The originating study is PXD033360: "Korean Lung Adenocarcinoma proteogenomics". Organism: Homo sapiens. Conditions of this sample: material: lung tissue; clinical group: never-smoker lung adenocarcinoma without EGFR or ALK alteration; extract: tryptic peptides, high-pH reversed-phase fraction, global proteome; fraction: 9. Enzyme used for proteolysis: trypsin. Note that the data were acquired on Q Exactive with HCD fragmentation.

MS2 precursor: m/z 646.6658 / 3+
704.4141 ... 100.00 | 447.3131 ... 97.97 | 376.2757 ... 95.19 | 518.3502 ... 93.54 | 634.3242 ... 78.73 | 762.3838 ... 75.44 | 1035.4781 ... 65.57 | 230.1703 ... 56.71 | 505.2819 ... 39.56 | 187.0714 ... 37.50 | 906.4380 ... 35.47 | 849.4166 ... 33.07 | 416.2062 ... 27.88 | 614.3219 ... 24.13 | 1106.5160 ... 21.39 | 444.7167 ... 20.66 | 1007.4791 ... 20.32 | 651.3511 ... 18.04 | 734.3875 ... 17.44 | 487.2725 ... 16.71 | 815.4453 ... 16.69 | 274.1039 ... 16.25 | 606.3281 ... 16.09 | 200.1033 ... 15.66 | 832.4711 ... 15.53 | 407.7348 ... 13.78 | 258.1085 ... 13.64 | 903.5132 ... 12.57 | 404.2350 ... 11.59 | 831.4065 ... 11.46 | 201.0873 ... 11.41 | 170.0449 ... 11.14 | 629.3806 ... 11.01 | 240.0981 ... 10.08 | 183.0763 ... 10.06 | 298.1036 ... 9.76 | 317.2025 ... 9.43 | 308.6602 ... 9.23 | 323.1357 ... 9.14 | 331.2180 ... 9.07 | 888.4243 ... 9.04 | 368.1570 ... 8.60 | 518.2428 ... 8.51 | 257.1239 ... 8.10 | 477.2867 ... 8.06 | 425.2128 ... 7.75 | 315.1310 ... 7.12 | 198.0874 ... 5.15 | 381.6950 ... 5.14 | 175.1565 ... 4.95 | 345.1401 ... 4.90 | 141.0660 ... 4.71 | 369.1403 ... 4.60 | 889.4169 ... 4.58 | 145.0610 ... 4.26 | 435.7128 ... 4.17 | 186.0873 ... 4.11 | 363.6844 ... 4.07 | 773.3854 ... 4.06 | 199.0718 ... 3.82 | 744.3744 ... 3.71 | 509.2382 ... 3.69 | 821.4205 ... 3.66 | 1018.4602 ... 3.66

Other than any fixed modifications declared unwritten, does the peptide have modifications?
Yes. What should be reported: a TMT 6/10/11-plex tag on the N-terminus and a TMT 6/10/11-plex tag on K15.

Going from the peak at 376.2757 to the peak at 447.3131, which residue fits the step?
Subtraction gives 71.0374, which matches the residue mass of alanine (A) (71.0371).

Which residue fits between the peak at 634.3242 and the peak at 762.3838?
A difference of 128.0596 is observed; it matches glutamine (Q), residue mass 128.0586.

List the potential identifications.
(+229.16)-SSTEQSGEAQGEAAK(+229.16) (near certain, 99%)

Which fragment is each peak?
y1 +K(+229.16) 376.2757, y2 +A 447.3131, y3 +A 518.3502, y5 +GE 704.4141, y6 +Q 832.4711, y7 +A 903.5132, b1 +(+229.16)-S 317.2025, b2 +S 404.2350, b3 +T 505.2819, b4 +E 634.3242, b5 +Q 762.3838, b6 +S 849.4166, b7 +G 906.4380, b8 +E 1035.4781, b9 +A 1106.5160, y4-H2O 629.3806, y6-NH3 815.4453, y6-H2O++ 407.7348, b3-H2O 487.2725, b5-H2O 744.3744, b6-H2O 831.4065, b7-H2O 888.4243, b7-NH3 889.4169, b8-NH3 1018.4602, a3 477.2867, a4 606.3281, a5 734.3875, a6 821.4205, a8 1007.4791, SG internal 145.0610, EA-H2O internal 183.0763, QG internal 186.0873, GE internal 187.0714, AQ internal 200.1033, EA internal 201.0873, EQ-H2O internal 240.0981, AQG internal 257.1239, EQ internal 258.1085, SGE internal 274.1039, QGE internal 315.1310, EQS internal 345.1401, whole tag 230.1703